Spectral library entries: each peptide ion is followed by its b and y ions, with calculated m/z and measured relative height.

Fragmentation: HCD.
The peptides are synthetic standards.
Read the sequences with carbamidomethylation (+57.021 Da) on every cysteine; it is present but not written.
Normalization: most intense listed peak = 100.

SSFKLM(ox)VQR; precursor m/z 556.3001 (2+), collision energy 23
175.12 30 y1
303.18 17 y2
322.14 10 b3
395.73 42 y6^2+
402.25 15 y3
450.23 14 b4
469.27 100 y7^2+
512.78 18 y8^2+
549.28 58 y4
563.32 19 b5
662.37 96 y5
790.46 29 y6

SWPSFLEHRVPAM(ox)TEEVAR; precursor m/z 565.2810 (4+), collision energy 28
175.12 1 y1
274.12 20 b2
345.22 1 y3
474.27 3 y4
510.24 3 y9^2+
600.97 5 y15^3+
603.31 2 y5
629.98 5 y16^3+
637.83 2 y11^2+
662.34 100 y17^3+
704.36 3 y6
704.36 3 b12^2+
706.36 9 y12^2+
770.88 9 y13^2+
827.42 6 y14^2+
900.96 5 y15^2+
944.47 4 y16^2+
1019.48 1 y9

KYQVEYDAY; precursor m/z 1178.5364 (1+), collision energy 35
182.08 7 y1
253.12 9 y2
292.17 37 b2
368.15 4 y3
420.22 100 b3
519.29 75 b4
648.34 57 b5
759.32 2 y6
811.40 31 b6
887.38 2 y7
926.43 42 b7
997.46 16 b8

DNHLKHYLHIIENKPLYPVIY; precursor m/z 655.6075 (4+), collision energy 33
182.08 100 y1
230.08 1 b2
295.17 20 y2
367.14 13 b3
373.19 1 b6^2+
386.86 1 b9^3+
454.72 1 b7^2+
462.25 1 b11^3+
480.22 7 b4
491.29 1 y4
505.27 1 b12^3+
511.26 3 b8^2+
543.28 1 b13^3+
579.79 20 b9^2+
585.98 1 b14^3+
608.32 2 b5
618.33 4 b15^3+
618.34 4 y10^2+
636.34 22 b10^2+
656.03 2 b16^3+
692.88 7 b11^2+
710.38 7 b17^3+
742.73 5 b18^3+
745.37 1 b6
757.40 5 b12^2+
767.43 4 y6
775.75 6 b19^3+
813.45 1 b20^3+
814.42 4 b13^2+
878.47 3 b14^2+
908.44 1 b7
926.99 3 b15^2+
983.54 2 b16^2+
1021.52 3 b8
1065.07 3 b17^2+
1158.58 1 b9
1163.13 1 b19^2+

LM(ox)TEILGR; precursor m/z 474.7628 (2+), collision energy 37
175.12 22 y1
229.66 1 y4^2+
232.14 23 y2
261.13 19 b2
294.18 1 y5^2+
345.22 39 y3
362.17 3 b3
418.22 1 y7^2+
458.31 55 y4
491.22 2 b4
587.35 38 y5
604.30 1 b5
688.40 100 y6
835.43 4 y7

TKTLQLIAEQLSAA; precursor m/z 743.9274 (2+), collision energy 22
161.09 23 y2
230.15 15 b2
248.12 50 y3
331.20 3 b3
361.21 23 y4
444.28 9 b4
489.27 25 y5
499.80 3 b9^2+
563.83 38 b10^2+
572.34 24 b5
618.31 18 y6
620.37 40 b11^2+
663.89 53 b12^2+
685.42 43 b6
689.35 54 y7
699.40 52 b13^2+
798.51 100 b7
802.43 18 y8
869.55 30 b8
915.51 11 y9
998.59 22 b9
1043.57 5 y10
1126.65 31 b10
1239.73 37 b11
1326.76 8 b12

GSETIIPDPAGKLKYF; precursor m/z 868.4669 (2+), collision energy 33
145.06 14 b2
166.09 2 y1
274.10 15 b3
329.15 18 y2
375.15 74 b4
457.24 14 y3
462.27 15 y8^2+
488.24 51 b5
519.78 2 y9^2+
568.31 15 y10^2+
570.33 6 y4
601.32 8 b6
624.85 6 y11^2+
698.42 6 y5
755.45 12 y6
785.93 2 b15^2+
826.48 3 y7
923.53 98 y8
981.49 1 b10
1038.56 6 y9
1135.61 100 y10
1248.70 26 y11
1279.69 3 b13
1361.78 4 y12
1407.78 2 b14
1462.83 1 y13

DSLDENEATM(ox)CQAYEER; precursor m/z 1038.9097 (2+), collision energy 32
175.12 100 y1
203.07 37 b2
304.16 85 y2
316.15 22 b3
431.18 49 b4
433.20 96 y3
560.22 18 b5
596.27 82 y4
602.24 7 y9^2+
667.30 84 y5
674.26 9 b6
795.36 35 y6
803.31 27 b7
874.34 7 b8
955.39 92 y7
1102.43 44 y8
1203.48 92 y9
1274.51 70 y10
1403.56 29 y11
1517.60 21 y12
1646.64 9 y13

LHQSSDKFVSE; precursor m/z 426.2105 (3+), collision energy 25
148.06 100 y1
233.62 1 b4^2+
235.09 55 y2
251.15 54 b2
277.14 2 b5^2+
334.65 1 b6^2+
379.21 17 b3
398.70 4 b7^2+
466.24 9 b4
472.24 40 b8^2+
481.23 2 y4
521.77 39 b9^2+
553.27 4 b5
565.29 16 b10^2+
582.27 1 y10^2+
609.32 5 y5
668.30 13 b6
724.35 8 y6
796.39 9 b7
811.38 1 y7
943.46 4 b8